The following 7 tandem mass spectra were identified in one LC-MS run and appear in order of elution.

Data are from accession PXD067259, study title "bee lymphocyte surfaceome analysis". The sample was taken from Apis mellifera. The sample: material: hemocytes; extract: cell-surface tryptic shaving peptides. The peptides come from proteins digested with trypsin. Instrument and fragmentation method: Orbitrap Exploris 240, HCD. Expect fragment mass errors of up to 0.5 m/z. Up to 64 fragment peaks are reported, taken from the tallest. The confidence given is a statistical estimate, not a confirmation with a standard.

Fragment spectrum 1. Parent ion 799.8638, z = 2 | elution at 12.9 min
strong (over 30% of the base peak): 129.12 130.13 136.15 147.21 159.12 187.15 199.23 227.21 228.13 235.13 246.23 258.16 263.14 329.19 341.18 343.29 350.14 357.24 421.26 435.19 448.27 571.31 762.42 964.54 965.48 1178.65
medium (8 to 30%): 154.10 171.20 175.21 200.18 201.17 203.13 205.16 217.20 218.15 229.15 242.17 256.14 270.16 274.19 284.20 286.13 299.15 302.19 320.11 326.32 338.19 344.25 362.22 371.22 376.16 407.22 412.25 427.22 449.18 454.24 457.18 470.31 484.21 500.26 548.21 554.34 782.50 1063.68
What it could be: {"SVSM[Oxidation]DVSDSQVSDVK": "99%"}
Share of listed intensity explained: 31%
Protein match: Uncharacterized protein LOC725061 (LOC725061, A0A7M7LKI9)
Location: 1123-1137
Organism: Apis mellifera
Specificity: one end was not made by the enzyme
Order taken from the database: S1-V2, S7-D8, S9-V11, S12-V14
Ion assignments:
y1+: 147.21
y4+: 448.27
y7+: 762.42
y9+: 964.54
y10+: 1063.68
y11+: 1178.65
b2+: 187.15
b3+: 274.19
b4+: 421.26
y1-H2O+: 129.12
b3-H2O+: 256.14
a2+: 159.12
y2+ or a3+: 246.23
y9+ 13C: 965.48

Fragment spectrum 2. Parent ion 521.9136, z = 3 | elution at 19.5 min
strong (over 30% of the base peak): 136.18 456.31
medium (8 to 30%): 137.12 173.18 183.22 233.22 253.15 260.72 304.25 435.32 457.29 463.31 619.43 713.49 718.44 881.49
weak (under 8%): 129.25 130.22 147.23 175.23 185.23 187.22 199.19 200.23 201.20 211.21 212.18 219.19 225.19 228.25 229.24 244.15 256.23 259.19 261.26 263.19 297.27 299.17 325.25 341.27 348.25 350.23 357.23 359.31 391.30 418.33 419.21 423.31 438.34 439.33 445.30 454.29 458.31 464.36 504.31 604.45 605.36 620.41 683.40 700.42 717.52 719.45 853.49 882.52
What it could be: {"DHPIPTGYYPTM[Oxidation]R": "99%"}
Share of listed intensity explained: 45%
Protein match: Hexamerin 70b (Hex70b, Q6J4Q1)
Location: 287-299
Organism: Apis mellifera
Specificity: one end was not made by the enzyme
Order taken from the database: D1-H2, P5-G7, T11-M12
Ion assignments:
y1+: 175.23
y3+: 423.31
y4++: 260.72
y5+: 683.40
b2+: 253.15
b3+: 350.23
b4+: 463.31
b7+: 718.44
b8+: 881.49
y2-H2O+: 304.25
b4-H2O+: 445.30
b7-H2O+: 700.42
a2+: 225.19
a4+: 435.32
immonium Y: 136.18
b4+ 13C: 464.36
b7+ 13C: 719.45
b8+ 13C: 882.52

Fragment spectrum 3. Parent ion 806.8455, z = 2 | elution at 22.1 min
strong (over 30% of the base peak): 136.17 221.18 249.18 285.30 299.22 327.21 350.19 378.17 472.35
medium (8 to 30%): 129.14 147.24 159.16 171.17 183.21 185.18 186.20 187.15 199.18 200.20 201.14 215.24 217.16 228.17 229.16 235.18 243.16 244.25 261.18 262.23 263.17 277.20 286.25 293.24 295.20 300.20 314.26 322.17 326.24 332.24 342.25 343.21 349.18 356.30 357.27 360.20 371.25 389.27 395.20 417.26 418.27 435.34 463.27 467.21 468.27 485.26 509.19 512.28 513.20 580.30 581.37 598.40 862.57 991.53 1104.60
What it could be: {"M[Oxidation]DDMLESQEELTR": "99%"}
Share of listed intensity explained: 21%
Protein match: Myosin heavy chain, non-muscle isoform X1 (412092, A0A7M7GY82)
Location: 1920-1932
Organism: Apis mellifera
Specificity: one end was not made by the enzyme
Order taken from the database: M1-D3, S7-E10, L11-R13
Ion assignments:
y3+: 389.27
y7+: 862.57
y8+: 991.53
y9+: 1104.60
b3+: 378.17
b4+: 509.19
y3-H2O+: 371.25
b3-H2O+: 360.20
a2+: 235.18
a3+: 350.19

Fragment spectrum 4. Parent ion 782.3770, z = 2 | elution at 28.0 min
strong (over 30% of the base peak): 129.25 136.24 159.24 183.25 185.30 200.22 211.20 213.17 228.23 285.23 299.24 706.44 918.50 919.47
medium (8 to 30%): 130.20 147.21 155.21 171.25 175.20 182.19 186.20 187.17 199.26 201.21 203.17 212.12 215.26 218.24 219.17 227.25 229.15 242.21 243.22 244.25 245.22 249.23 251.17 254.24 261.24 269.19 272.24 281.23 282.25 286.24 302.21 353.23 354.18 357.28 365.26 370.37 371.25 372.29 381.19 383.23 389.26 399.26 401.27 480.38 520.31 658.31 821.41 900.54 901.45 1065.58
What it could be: {"VQGITFPN[Deamidated]GEMQNK": "98%"}
Share of listed intensity explained: 44%
Protein match: Fatty acid synthase (412815, A0A7M7H069)
Location: 286-299
Organism: Apis mellifera
Order taken from the database: V1-Q2, I4-T5, G9-E10
Ion assignments:
y1+: 147.21
y2+: 261.24
y3+: 389.26
y4+: 520.31
y6+: 706.44
y7+: 821.41
y8+: 918.50
y9+: 1065.58
b2+: 228.23
b3+: 285.23
y1-H2O+: 129.25
y2-H2O+: 243.22
y2-NH3+: 244.25
y3-H2O+: 371.25
y3-NH3+: 372.29
y8-NH3+: 901.45
b2-NH3+: 211.20
b4-NH3+: 381.19
a2+: 200.22
a4+: 370.37
y8+ 13C: 919.47

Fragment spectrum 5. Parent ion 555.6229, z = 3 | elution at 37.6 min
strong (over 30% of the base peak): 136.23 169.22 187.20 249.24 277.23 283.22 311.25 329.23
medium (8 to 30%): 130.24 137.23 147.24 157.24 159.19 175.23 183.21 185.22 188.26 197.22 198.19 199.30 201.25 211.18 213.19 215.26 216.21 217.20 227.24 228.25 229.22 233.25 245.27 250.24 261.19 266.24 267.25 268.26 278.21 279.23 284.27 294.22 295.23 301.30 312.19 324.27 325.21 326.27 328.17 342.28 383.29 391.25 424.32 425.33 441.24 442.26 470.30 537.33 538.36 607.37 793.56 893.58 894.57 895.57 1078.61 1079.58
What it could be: {"IYNPVADVWHSVHK": "99%"}
Share of listed intensity explained: 32%
Protein match: Larval-specific very high density lipoprotein precursor (726182, A0A7M6UWP8)
Location: 872-885
Organism: Apis mellifera
Specificity: one end was not made by the enzyme
Order taken from the database: I1-Y2, P4-V5, A6-V8
Ion assignments:
y1+: 147.24
y2+: 284.27
y3+: 383.29
y4+: 470.30
y5+: 607.37
y6+: 793.56
y9+: 1078.61
b2+: 277.23
b3+: 391.25
y2-H2O+: 266.24
a2+: 249.24
immonium Y: 136.23
immonium W: 159.19
y9+ 13C: 1079.58

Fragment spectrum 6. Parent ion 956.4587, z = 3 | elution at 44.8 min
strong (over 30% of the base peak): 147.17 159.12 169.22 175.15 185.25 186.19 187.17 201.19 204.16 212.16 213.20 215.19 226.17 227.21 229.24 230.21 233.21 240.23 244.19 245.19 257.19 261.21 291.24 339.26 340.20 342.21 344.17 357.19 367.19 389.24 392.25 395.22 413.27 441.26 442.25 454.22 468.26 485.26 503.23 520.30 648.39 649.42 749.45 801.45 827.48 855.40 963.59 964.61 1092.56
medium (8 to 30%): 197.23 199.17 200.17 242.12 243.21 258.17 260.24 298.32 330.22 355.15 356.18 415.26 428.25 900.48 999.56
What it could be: {"LN[Deamidated]QQLNDFTQQTTEIDDLTQQTSGK": "85%"}
Share of listed intensity explained: 22%
Order taken from the database: L1-N2, L5-D7, F8-I15, D16-L18
Ion assignments:
y1+: 147.17
y2+: 204.16
y3+: 291.24
y4+: 392.25
y5+: 520.30
y6+: 648.39
y7+: 749.45
y10+: 1092.56
b2+: 229.24
b3+: 357.19
b4+: 485.26
b7+: 827.48
a2+: 201.19

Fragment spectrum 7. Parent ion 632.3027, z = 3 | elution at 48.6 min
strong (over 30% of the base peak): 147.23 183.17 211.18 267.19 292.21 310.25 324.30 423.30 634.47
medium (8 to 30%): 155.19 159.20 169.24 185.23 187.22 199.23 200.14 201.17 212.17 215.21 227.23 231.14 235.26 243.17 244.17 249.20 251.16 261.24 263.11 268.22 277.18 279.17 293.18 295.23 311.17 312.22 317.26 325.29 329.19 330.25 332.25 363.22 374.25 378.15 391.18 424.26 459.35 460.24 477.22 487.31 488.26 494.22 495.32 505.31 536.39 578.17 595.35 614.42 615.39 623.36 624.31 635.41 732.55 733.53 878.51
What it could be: {"MYQAEFDDYVPLLYK": "99%"}
Share of listed intensity explained: 33%
Protein match: Protein D2 isoform X1 (408516, A0A7M7IWK8)
Location: 195-209
Organism: Apis mellifera
Specificity: one end was not made by the enzyme
Order taken from the database: M1-Y2, Q3-A4, F6-Y9, V10-P11
Ion assignments:
y1+: 147.23
y2+: 310.25
y3+: 423.30
y4+: 536.39
y6+: 732.55
b2+: 295.23
b4+: 494.22
b5+: 623.36
y2-H2O+: 292.21
b2-H2O+: 277.18
b4-NH3+: 477.22
a2+: 267.19
a5+: 595.35
y3+ 13C: 424.26
y6+ 13C: 733.53